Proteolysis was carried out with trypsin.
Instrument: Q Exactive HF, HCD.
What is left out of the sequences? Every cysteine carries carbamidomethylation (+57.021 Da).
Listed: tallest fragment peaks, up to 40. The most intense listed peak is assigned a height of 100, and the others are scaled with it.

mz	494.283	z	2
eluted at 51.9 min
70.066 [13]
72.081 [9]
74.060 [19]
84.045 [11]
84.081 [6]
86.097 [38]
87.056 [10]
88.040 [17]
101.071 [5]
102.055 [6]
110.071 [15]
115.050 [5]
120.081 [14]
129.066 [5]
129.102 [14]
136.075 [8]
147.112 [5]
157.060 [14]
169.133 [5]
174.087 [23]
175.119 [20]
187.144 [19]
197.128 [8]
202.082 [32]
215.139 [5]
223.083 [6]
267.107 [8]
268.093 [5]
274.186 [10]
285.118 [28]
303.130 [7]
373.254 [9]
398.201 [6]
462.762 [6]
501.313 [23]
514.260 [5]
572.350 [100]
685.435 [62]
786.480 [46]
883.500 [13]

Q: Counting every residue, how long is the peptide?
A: 9 residues in total.

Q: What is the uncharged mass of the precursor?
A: The m/z less the proton mass (1.00728), all multiplied by 2, is 986.551 Da.

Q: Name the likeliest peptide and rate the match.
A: NSTIAQVVR
Certainty: 0.99
Other possibilities: none

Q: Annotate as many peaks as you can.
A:
mz,ion
572.350,y5
685.435,y6
786.480,y7
86.097,imm(L/I)
202.082,b2
285.118,b3-H2O
174.087,a2
501.313,y4
175.119,y1
187.144,internal TI-CO
74.060,imm(T)
84.045,imm(Q-NH3)
87.056,a1
274.186,y2
373.254,y3
72.081,imm(V)
197.128,internal TI-H2O
303.130,b3
398.201,b4-H2O
215.139,internal TI
101.071,imm(Q)

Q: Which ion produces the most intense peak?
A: That's y5 at m/z 572.350, in other words the last 5 residues (AQVVR), charge 1+.

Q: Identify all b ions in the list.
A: b2 and b3.

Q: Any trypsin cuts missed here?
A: Zero missed sites.